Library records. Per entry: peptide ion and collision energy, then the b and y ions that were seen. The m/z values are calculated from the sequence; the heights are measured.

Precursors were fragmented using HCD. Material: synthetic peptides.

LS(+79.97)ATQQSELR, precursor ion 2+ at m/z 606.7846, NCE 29
175.119 210 y1
281.090 100 b2
288.203 370 y2
380.701 110 y6++
417.246 160 y3
431.225 230 y7++
504.278 709 y4
632.336 999 y5
760.395 759 y6
861.442 649 y7
932.480 310 y8
1099.478 120 y9

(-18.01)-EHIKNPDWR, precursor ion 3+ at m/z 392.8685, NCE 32
175.119 100 y1
249.098 719 b2
287.143 290 y4++
302.664 40 b5++
361.198 999 y2
408.212 40 y6++
408.704 20 b7++
476.225 220 y3
490.277 50 b4
573.278 280 y4
604.320 60 b5
687.321 80 y5

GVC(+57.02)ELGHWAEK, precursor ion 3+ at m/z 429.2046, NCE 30
147.113 529 y1
157.097 559 b2
276.155 250 y2
317.128 60 b3
335.669 150 y5++
347.193 330 y3
364.180 250 y6++
377.171 170 b7++
420.722 340 y7++
470.211 10 b8++
485.243 90 y8++
533.272 649 y4
565.258 999 y9++
570.251 10 b10++
670.331 230 y5
727.352 879 y6
840.436 789 y7
969.479 100 y8

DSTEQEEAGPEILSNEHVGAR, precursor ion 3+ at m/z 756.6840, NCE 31
175.119 110 y1
203.066 100 b2
246.156 30 y2
270.156 30 y5++
303.178 430 y3
304.114 70 b3
391.699 30 y7++
402.246 200 y4
433.157 110 b4
435.215 100 y8++
491.757 120 y9++
539.305 250 y5
548.299 120 y10++
561.215 40 b5
612.820 30 y11++
661.347 440 y12++
668.347 180 y6
689.857 619 y13++
690.258 50 b6
725.376 360 y14++
782.390 280 y7
789.897 210 y15++
819.300 40 b7
854.418 190 y16++
869.422 999 y8
890.337 20 b8
918.448 80 y17++
982.506 949 y9
982.969 50 y18++
1095.591 270 y10
1224.633 80 y11
1321.686 160 y12
1378.707 190 y13
1449.745 60 y14
1578.787 40 y15

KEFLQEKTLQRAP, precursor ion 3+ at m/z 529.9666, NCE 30
258.145 80 b2
343.209 70 y3
405.213 40 b3
407.251 120 y7++
452.250 30 b7++
471.772 70 y8++
518.297 210 b4
535.801 150 y9++
592.343 230 y10++
646.356 50 b5
665.878 869 y11++
685.399 490 y6
730.399 999 y12++
775.398 100 b6
813.494 100 y7
903.493 40 b7
942.537 90 y8
1070.595 40 y9
1183.679 20 y10

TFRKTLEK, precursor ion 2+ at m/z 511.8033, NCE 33
147.113 869 y1
249.123 40 b2
276.155 300 y2
317.687 30 b5++
374.229 90 b6++
389.239 80 y3
405.224 120 b3
438.751 190 b7++
461.279 50 y7++
490.287 170 y4
533.319 140 b4
618.382 60 y5
634.367 170 b5
747.451 410 b6
774.483 60 y6
876.494 999 b7
921.552 30 y7

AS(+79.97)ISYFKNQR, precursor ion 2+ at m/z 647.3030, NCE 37
175.119 160 y1
303.178 70 y2
346.696 70 y5++
417.220 280 y3
428.227 120 y6++
471.743 180 y7++
528.285 60 y8++
545.315 470 y4
692.384 819 y5
855.447 490 y6
942.479 999 y7
1055.563 10 y8

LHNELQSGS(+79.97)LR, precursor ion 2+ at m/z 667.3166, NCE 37
175.119 200 y1
251.150 999 b2
288.203 170 y2
365.193 170 b3
494.236 150 b4
599.255 10 y5
607.320 40 b5
610.775 20 y10++
735.378 20 b6
840.398 20 y7
1083.483 30 y9

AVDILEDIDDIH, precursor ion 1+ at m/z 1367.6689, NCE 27
156.077 250 y1
269.161 180 y2
286.140 130 b3
384.188 260 y3
399.224 440 b4
499.215 500 y4
512.308 440 b5
612.299 480 y5
641.350 370 b6
727.326 450 y6
756.377 729 b7
856.368 240 y7
869.461 559 b8
969.452 250 y8
984.488 210 b9
1082.536 310 y9
1099.515 999 b10
1197.563 160 y10
1212.599 400 b11

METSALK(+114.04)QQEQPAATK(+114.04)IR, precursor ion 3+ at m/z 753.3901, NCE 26
175.119 30 y1
261.090 230 b2
362.138 70 b3
435.761 380 y7++
499.791 30 y8++
520.207 50 b5
530.341 30 y3
566.277 20 b9++
630.798 70 b10++
631.389 70 y4
633.291 50 b6
692.371 40 y11++
694.827 80 b11++
702.426 140 y5
773.463 90 y6
813.440 200 y12++
869.982 160 y13++
870.516 999 y7
875.429 80 b7
905.500 100 y14++
949.016 150 y15++
998.574 130 y8
999.540 360 y16++
1003.488 80 b8
1064.061 50 y17++
1127.617 70 y9
1131.546 20 b9
1255.675 40 y10
1260.589 70 b10
1383.734 30 y11
1388.647 50 b11

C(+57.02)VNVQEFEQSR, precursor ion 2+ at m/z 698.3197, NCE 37
175.119 390 y1
260.106 649 b2
262.151 140 y2
374.149 779 b3
390.210 290 y3
473.218 120 b4
519.252 190 y4
666.321 559 y5
795.363 559 y6
923.422 909 y7
1022.490 490 y8
1136.533 999 y9
1235.601 50 y10